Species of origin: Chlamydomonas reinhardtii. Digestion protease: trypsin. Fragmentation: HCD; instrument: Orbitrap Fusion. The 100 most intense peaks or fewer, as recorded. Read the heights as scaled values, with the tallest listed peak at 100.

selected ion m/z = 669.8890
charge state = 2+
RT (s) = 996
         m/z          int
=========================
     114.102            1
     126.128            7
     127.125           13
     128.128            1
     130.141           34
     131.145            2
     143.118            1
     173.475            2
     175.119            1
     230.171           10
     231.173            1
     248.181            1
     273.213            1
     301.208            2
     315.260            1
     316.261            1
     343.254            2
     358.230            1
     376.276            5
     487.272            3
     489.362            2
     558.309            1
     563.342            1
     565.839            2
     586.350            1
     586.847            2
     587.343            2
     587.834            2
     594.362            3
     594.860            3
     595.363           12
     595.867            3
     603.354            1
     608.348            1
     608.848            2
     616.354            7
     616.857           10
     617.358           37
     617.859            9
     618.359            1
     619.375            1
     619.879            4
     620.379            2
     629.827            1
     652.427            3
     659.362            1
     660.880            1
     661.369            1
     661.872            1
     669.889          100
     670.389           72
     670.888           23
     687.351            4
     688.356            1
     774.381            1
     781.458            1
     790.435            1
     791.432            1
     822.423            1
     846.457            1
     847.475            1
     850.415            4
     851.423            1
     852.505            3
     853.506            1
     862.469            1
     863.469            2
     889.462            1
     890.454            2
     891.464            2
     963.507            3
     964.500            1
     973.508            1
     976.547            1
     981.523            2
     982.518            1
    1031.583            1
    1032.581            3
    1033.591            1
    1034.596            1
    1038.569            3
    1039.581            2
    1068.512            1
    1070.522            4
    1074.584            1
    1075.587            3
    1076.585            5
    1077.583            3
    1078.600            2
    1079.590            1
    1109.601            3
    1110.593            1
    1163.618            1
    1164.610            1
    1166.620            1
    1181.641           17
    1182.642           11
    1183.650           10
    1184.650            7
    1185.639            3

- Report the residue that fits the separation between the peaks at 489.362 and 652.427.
  Gap: 163.065 | Match: tyrosine (Y) | Residue mass: 163.063

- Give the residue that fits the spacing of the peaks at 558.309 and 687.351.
  The gap amounts to 129.042; the matching residue is glutamate (E) at residue mass 129.043.

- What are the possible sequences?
  (tmt)-AGEAEYLK(tmt), probability 99%

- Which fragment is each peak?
  376.28 y1+, 489.36 y2+, 652.43 y3+, 852.51 y5+, 1038.57 y7+, 301.21 b1+, 358.23 b2+, 487.27 b3+, 558.31 b4+, 687.35 b5+, 850.42 b6+, 963.51 b7+, 273.21 a1+, 822.42 a6+, 660.88 precursor-H2O++, 661.37 precursor-NH3++, 669.89 precursor++, 230.17 intact tag, 126.13 reporter ion, 127.13 reporter ion, 128.13 reporter ion, 130.14 reporter ion, 131.15 reporter ion, 231.17 intact tag isotope, 661.87 precursor-NH3++ isotope, 670.39 precursor++ isotope, 670.89 precursor++ 2nd isotope, 688.36 b5+ isotope, 851.42 b6+ isotope, 853.51 y5+ isotope, 1039.58 y7+ isotope